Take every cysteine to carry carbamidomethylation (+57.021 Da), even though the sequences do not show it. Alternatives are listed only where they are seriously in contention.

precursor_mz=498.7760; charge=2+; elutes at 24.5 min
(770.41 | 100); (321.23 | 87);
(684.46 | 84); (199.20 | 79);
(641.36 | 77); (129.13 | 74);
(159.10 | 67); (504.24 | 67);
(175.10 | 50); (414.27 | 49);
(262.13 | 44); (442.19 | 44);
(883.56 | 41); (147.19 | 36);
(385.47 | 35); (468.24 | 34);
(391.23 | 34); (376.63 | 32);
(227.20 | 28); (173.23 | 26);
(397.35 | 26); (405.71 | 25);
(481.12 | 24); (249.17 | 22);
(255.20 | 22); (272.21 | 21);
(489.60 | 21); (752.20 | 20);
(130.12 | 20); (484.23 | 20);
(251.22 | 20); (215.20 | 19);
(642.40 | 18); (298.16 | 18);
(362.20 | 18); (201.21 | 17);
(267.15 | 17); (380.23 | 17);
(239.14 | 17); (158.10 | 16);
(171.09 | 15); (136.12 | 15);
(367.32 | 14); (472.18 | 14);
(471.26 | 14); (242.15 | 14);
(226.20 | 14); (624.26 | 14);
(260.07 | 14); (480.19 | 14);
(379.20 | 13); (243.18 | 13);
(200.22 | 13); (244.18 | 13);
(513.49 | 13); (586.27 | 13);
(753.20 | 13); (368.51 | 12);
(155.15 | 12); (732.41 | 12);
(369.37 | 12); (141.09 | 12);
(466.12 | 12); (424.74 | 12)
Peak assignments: 770.41 = y6+, 321.23 = y5++, 199.20 = a2+, 641.36 = y5+, 504.24 = y4+, 175.10 = y1+, 262.13 = y2+, 442.19 = y7++, 883.56 = y7+, 391.23 = y3+, 227.20 = b2+, 642.40 = y5+ M+1, 158.10 = y1-NH3+
Matches:
#1 ILEHLESR, 99%
Chemical formula: C43H73N13O14; Calculated monoisotopic mass: 995.5400 Da; Bonds covered: 7 of 7; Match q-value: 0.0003; Protein match: 2-(3-amino-3-carboxypropyl)histidine synthase subunit 1 (DPH1, Q9BZG8); Organism: Homo sapiens; Order taken from the database: none

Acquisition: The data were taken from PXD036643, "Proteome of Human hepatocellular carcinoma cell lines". Material from Homo sapiens was analysed. Sample conditions: run type: fraction series; strain: HCCLM3; material: cultured cells; health: hepatocellular carcinoma; medium: DMEM with 10% fetal bovine serum; extract: whole-cell lysate tryptic peptides, high-pH reversed-phase fractionated; fraction: 4. Digestion protease: trypsin. The measurements used Q Exactive HF as the mass spectrometer and HCD for fragmentation. Expect fragment mass errors of up to 0.5 m/z.